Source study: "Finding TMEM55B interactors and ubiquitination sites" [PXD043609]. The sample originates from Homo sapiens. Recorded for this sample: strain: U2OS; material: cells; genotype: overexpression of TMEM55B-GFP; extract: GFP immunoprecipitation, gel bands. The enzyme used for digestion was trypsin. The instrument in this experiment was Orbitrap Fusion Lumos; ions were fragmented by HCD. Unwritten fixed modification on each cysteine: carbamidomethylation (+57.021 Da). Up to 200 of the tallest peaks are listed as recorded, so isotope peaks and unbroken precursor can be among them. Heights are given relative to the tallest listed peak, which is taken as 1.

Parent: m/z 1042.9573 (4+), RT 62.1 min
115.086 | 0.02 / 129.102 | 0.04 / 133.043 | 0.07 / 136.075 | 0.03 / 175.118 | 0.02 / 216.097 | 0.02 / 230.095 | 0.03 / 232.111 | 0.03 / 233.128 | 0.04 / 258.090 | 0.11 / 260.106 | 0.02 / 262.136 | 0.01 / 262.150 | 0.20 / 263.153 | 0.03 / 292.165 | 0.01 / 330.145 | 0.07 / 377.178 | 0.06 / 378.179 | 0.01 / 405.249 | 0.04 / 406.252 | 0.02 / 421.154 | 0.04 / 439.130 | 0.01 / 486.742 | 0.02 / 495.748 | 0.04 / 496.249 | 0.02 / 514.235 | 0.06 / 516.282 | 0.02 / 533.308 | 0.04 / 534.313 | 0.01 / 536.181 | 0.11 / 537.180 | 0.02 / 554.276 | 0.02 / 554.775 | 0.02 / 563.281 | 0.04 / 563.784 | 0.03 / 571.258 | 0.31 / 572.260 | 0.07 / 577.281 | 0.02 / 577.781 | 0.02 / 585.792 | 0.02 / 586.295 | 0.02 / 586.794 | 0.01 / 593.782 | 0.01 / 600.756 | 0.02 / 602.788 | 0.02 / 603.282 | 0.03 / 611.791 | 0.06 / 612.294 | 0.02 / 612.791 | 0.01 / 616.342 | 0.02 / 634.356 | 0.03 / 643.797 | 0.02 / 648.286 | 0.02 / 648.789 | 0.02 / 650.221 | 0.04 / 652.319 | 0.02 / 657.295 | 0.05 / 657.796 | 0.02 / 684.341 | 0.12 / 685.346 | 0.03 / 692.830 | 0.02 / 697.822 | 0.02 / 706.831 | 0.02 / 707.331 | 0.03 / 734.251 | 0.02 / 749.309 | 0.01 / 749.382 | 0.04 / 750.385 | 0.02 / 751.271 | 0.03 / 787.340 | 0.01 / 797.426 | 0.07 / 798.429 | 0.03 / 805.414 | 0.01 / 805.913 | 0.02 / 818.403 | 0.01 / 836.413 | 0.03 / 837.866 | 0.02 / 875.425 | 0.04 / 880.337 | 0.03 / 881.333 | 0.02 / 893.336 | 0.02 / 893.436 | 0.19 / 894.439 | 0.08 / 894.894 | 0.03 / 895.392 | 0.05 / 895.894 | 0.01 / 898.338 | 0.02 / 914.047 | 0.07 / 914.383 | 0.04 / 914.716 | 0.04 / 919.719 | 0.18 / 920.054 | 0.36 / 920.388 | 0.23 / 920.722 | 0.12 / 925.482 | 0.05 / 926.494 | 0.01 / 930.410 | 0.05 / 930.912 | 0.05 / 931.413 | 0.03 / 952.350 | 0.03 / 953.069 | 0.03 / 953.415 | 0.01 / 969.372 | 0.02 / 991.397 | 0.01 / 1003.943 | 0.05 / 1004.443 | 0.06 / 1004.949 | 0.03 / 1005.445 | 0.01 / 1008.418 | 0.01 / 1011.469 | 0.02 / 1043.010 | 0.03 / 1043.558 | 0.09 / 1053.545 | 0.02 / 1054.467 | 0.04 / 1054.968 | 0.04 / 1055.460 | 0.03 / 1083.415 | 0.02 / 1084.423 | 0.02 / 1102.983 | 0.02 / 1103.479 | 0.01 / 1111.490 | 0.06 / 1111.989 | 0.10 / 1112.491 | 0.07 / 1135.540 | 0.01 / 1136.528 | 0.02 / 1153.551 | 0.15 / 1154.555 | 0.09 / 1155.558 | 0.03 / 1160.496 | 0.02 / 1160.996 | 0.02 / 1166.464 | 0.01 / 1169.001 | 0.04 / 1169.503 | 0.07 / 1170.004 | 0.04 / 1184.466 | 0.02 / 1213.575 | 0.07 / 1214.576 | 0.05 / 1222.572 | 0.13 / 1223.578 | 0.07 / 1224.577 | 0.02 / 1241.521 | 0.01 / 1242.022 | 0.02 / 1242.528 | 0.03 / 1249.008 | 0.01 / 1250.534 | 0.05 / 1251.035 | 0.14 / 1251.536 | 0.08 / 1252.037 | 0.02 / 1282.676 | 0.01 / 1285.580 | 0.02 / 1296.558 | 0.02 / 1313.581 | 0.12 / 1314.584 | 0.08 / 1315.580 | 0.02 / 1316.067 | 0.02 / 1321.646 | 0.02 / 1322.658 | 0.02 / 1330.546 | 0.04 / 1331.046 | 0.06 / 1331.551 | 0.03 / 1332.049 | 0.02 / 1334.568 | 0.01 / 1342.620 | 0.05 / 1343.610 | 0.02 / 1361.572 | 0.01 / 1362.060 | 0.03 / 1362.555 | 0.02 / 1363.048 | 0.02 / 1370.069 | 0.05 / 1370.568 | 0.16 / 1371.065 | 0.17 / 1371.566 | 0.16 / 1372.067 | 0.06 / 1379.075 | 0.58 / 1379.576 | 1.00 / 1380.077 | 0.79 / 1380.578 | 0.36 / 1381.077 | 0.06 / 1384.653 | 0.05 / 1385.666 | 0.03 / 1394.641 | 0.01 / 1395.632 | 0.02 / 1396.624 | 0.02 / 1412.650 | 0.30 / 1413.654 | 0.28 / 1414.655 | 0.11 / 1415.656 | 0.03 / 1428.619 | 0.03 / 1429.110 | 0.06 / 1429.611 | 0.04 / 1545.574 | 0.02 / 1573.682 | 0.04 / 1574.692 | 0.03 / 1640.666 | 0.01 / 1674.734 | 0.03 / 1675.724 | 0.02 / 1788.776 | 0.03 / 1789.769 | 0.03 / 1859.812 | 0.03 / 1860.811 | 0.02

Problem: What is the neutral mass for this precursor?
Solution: Multiplying (m/z − 1.00728) by 4 gives a neutral mass of 4167.800 Da.

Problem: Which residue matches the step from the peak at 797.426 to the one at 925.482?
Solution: The gap comes to 128.056. The residue that fits is glutamine (Q), residue mass 128.059.

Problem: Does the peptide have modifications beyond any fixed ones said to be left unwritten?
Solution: No reportable modification.

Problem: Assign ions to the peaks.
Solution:
- 175.118: y1 +R
- 262.150: y2 +S
- 377.178: y3 +D
- 514.235: y4 +H
- 571.258: y5 +G
- 684.341: y6 +I
- 797.426: y7 +L
- 925.482: y8 +Q
- 1053.545: y9 +Q
- 1213.575: y10 +C
- 1342.620: y11 +E
- 707.331: y12++ +A
- 1573.682: y13 +C
- 787.340: y13++
- 1674.734: y14 +T
- 837.866: y14++
- 1788.776: y15 +N
- 894.894: y15++
- 1859.812: y16 +A
- 930.410: y16++
- 1003.943: y17++ +F
- 1054.467: y18++ +T
- 1111.490: y19++ +N
- 1169.001: y20++ +D
- 1250.534: y21++ +Y
- 1330.546: y22++ +C
- 1379.075: y23++ +P
- 919.719: y23+++
- 1428.619: y24++ +V
- 292.165: b2 +KY
- 405.249: b3 +I
- 533.308: b4 +Q
- 634.356: b5 +T
- 749.382: b6 +D
- 836.413: b7 +S
- 893.436: b8 +G
- 495.748: b9++ +P
- 1153.551: b10 +Y
- 577.281: b10++
- 1313.581: b11 +C
- 657.295: b11++
- 1412.650: b12 +V
- 706.831: b12++
- 1102.983: y19-NH3++
- 1160.496: y20-NH3++
- 1241.521: y21-H2O++
- 1370.568: y23-NH3++
- 516.282: b4-NH3
- 616.342: b5-H2O
- 818.403: b7-H2O
- 875.425: b8-H2O
- 486.742: b9-H2O++
- 1135.540: b10-H2O
- 1136.528: b10-NH3
- 1296.558: b11-NH3
- 648.286: b11-H2O++
- 1394.641: b12-H2O
- 1395.632: b12-NH3
- 697.822: b12-H2O++
- 1370.069: b23-NH3++
- 1285.580: a11
- 1384.653: a12
- 216.097: int(NT)
- 230.095: int(PC-CO)
- 232.111: int(CV-CO)
- 258.090: int(PC)
- 260.106: int(CV)
- 421.154: int(PYC)
- 439.130: int(CYD)
- 536.181: int(PCYD)
- 650.221: int(PCYDN)
- 751.271: int(PCYDNT)
- 133.043: imm(C(cam))
- 136.075: imm(Y)
- 263.153: y2 isotope
- 378.179: y3 isotope
- 406.252: b3 isotope
- 496.249: b9++ isotope
- 534.313: b4 isotope
- 537.180: int(PCYD) isotope
- 572.260: y5 isotope
- 577.781: b10++ isotope
- 648.789: b11-H2O++ isotope
- 657.796: b11++ isotope
- 685.346: y6 isotope
- 750.385: b6 isotope
- 798.429: y7 isotope
- 894.439: b8 isotope
- 895.392: y15++ isotope
- 895.894: y15++ 2nd isotope
- 920.054: y23+++ isotope
- 920.388: y23+++ 2nd isotope
- 920.722: y23+++ 3rd isotope
- 930.912: y16++ isotope
- 931.413: y16++ 2nd isotope
- 1004.443: y17++ isotope
- 1004.949: y17++ 2nd isotope
- 1005.445: y17++ 3rd isotope
- 1054.968: y18++ isotope
- 1103.479: y19-NH3++ isotope
- 1111.989: y19++ isotope
- 1112.491: y19++ 2nd isotope
- 1154.555: b10 isotope
- 1155.558: b10 2nd isotope
- 1160.996: y20-NH3++ isotope
- 1169.503: y20++ isotope
- 1170.004: y20++ 2nd isotope
- 1214.576: y10 isotope
- 1242.022: y21-H2O++ isotope
- 1242.528: y21-H2O++ 2nd isotope
- 1251.035: y21++ isotope
- 1251.536: y21++ 2nd isotope
- 1252.037: y21++ 3rd isotope
- 1314.584: b11 isotope
- 1315.580: b11 2nd isotope
- 1331.046: y22++ isotope
- 1331.551: y22++ 2nd isotope
- 1332.049: y22++ 3rd isotope
- 1371.065: y23-NH3++ isotope
- 1371.566: y23-NH3++ 2nd isotope
- 1372.067: y23-NH3++ 3rd isotope
- 1379.576: y23++ isotope
- 1380.077: y23++ 2nd isotope
- 1380.578: y23++ 3rd isotope
- 1385.666: a12 isotope
- 1396.624: b12-NH3 isotope
- 1413.654: b12 isotope
- 1414.655: b12 2nd isotope
- 1415.656: b12 3rd isotope
- 1429.110: y24++ isotope
- 1429.611: y24++ 2nd isotope
- 1574.692: y13 isotope
- 1675.724: y14 isotope
- 1789.769: y15 isotope
- 1860.811: y16 isotope

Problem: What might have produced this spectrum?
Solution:
  KYIQTDSGPYCVPCYDNTFANTCAECQQLIGHDSR (99%)

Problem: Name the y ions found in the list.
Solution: y1, y2, y3, y4, y5, y6, y7, y8, y9, y10, y11, y12, y13, y14, y15, y16, y17, y18, y19, y20, y21, y22, y23 and y24.

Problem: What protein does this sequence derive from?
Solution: Four and a half LIM domains protein 3 (FHL3, Q13643), residues 18 to 52.

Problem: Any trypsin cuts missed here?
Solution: 1 altogether: after K1.